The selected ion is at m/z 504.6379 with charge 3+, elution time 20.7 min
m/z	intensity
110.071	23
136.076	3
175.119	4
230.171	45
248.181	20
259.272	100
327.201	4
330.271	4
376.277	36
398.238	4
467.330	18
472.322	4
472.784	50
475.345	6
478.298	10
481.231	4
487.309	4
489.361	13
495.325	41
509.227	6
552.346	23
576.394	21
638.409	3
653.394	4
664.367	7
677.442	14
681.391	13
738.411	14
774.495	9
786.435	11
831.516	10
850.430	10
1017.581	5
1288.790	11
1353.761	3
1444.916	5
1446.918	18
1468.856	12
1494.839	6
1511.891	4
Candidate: K(+229.16)HGEGPTSLK(+229.16)
Probability: 0.95
Could also be: (+229.16)-KHGEGPTSLK(+229.16) (confidence 0.05)
Modifications: a TMT 6/10/11-plex tag on K1 and a TMT 6/10/11-plex tag on K10; Molecular formula: C61[13C]8H116N16[15N]2O19; Calculated monoisotopic mass: 1510.8873 Da; Error: +3.0 ppm; Share of listed intensity explained: 52%; From protein: HTH-type transcriptional regulator CymR (cymR, O34527); Residues: 20-29; Species: Bacillus subtilis; Observed mass: 1510.892 Da; Stretches of unproven order: K1-H2
Peak labels for the first candidate: 110.071 (immonium H), 230.171 (intact tag), 330.271 (a1), 376.277 (y1), 467.330 (a2), 478.298 (b2-NH3), 489.361 (y2), 495.325 (b2), 552.346 (b3), 576.394 (y3), 653.394 (a4), 664.367 (b4-NH3), 677.442 (y4), 681.391 (b4), 738.411 (b5), 774.495 (y5), 831.516 (y6), 1017.581 (y8), 1511.891 (p)

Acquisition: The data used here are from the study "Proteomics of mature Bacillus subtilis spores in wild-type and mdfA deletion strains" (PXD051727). Origin (species): Bacillus subtilis PY79. The sample: strain: PY79; material: mature spores; extract: high pH reversed-phase peptide fraction; fraction: 4. Proteins were subjected to digestion with trypsin. The spectra were recorded on Orbitrap Fusion.